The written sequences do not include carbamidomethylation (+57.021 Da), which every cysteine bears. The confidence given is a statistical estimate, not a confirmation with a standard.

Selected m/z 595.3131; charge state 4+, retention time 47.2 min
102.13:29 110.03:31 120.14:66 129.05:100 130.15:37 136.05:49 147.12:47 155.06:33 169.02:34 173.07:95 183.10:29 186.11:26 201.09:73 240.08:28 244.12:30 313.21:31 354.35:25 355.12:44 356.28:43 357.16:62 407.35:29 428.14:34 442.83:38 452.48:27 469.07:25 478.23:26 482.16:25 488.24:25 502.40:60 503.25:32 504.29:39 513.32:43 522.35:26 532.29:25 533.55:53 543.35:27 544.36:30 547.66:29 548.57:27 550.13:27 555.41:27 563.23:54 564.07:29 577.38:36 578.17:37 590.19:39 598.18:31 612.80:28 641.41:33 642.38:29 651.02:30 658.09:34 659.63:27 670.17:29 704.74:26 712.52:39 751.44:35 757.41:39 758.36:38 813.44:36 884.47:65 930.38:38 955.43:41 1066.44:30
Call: AEVQKLQALANEQAATAHEVEK - 0.90
Chemical formula: C101H168N30O36 | Monoisotopic mass: 2377.2238 Da | Bond coverage: 8 of 21 | Protein match: Kinectin 1 (Ktn1, F8VQC7) | Protein positions: 652-673 | Species: Mus musculus
Peak labels: 147.12 [y1 +K], 504.29 [y4 +EVE], 641.41 [y5 +H], 813.44 [y7 +TA], 407.35 [y7++], 884.47 [y8 +A], 955.43 [y9 +A], 478.23 [y9++], 651.02 [y18+++], 201.09 [b2 +AE], 428.14 [b4 +VQ], 183.10 [b2-H2O], 173.07 [a2], 712.52 [b13++ or y6], 110.03 [Imm-H]

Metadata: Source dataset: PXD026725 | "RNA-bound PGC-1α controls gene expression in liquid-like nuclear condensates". The sample is from Mus musculus. Enzyme used for proteolysis: trypsin. MS2 resolution: low (0.5 m/z tolerance).